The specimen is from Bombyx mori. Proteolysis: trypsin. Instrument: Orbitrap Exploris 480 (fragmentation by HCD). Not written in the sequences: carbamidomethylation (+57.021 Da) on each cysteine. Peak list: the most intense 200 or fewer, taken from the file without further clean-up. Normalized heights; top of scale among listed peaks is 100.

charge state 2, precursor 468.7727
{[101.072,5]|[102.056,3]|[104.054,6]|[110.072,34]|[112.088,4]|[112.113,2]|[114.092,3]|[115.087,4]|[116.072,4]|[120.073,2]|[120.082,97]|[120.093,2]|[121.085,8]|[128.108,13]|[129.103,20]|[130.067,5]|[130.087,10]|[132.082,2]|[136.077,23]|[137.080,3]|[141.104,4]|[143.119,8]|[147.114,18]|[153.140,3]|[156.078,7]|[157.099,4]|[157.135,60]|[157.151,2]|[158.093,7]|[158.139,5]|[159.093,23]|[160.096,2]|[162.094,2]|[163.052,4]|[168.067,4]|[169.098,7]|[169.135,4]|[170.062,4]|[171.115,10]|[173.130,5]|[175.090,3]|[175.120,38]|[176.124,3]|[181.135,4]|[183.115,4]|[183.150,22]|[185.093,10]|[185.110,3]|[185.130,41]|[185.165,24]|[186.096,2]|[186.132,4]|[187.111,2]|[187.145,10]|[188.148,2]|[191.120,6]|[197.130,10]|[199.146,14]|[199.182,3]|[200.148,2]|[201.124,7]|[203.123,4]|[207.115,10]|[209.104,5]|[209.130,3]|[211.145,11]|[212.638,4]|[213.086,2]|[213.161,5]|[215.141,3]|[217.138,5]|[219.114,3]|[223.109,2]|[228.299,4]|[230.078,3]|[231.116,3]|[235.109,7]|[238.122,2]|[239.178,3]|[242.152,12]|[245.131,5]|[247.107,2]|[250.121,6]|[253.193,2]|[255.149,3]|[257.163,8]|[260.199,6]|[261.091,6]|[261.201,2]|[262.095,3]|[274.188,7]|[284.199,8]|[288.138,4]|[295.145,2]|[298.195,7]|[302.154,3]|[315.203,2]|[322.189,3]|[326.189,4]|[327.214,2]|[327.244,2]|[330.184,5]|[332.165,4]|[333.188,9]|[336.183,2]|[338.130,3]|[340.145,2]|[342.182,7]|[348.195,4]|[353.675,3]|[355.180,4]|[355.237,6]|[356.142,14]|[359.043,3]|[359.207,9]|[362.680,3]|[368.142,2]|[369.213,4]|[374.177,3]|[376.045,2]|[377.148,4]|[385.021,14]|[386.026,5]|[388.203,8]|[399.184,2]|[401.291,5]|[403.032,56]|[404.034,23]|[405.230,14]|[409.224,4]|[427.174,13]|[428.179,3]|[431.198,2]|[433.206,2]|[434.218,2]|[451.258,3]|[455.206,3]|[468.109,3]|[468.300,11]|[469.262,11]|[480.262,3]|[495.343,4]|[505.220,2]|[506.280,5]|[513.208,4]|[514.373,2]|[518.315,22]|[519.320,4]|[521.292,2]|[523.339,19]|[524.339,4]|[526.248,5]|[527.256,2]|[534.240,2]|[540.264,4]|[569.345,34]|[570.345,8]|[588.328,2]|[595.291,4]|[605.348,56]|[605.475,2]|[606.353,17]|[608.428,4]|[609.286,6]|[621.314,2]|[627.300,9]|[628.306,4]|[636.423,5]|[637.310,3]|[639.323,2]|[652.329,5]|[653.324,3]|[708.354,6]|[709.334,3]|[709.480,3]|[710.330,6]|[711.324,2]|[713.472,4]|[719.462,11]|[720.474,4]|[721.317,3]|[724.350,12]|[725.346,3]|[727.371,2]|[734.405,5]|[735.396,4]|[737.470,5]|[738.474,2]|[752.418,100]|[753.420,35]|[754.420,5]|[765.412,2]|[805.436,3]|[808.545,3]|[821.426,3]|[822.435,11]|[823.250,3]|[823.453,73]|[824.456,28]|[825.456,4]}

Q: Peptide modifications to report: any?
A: No, none to report.

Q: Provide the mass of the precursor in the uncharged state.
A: Subtract 1.00728 from the m/z and multiply the result by 2: 935.531 Da.

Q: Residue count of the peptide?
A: It has 8 residues.

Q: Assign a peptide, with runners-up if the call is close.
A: {"IAFSLMVR": 0.99}

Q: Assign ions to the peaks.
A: M immonium 104.054; R-NH3 immonium 112.088; F immonium 120.082; F immonium M+1 121.085; a2+ 157.135; y1-NH3+ 158.093; a2+ M+1 158.139; internal SL-CO 173.130; y1+ 175.120; y1+ M+1 176.124; internal SL-H2O 183.115; b2+ 185.130; b2+ M+1 186.132; internal AF-CO 191.120; internal SL 201.124; internal MV-CO 203.123; internal FS-CO 207.115; internal LM-CO 217.138; internal AF 219.114; internal MV 231.116; internal FS 235.109; internal LM 245.131; y2-NH3+ 257.163; y2+ 274.188; internal FSL-H2O 330.184; internal SLM 332.165; internal FSL 348.195; y3-NH3+ 388.203; y3+ 405.230; y4+ 518.315; y4+ M+1 519.320; y5+ 605.348; y5+ M+1 606.353; y6-H2O+ 734.405; y6-NH3+ 735.396; y6+ 752.418; y6+ M+1 753.420; y6+ M+2 754.420; y7-H2O+ 805.436; y7+ 823.453; y7+ M+1 824.456; y7+ M+2 825.456

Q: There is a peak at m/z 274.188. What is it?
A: The ion y2+ accounts for m/z 274.188: the last 2 residues (VR), charge 1+.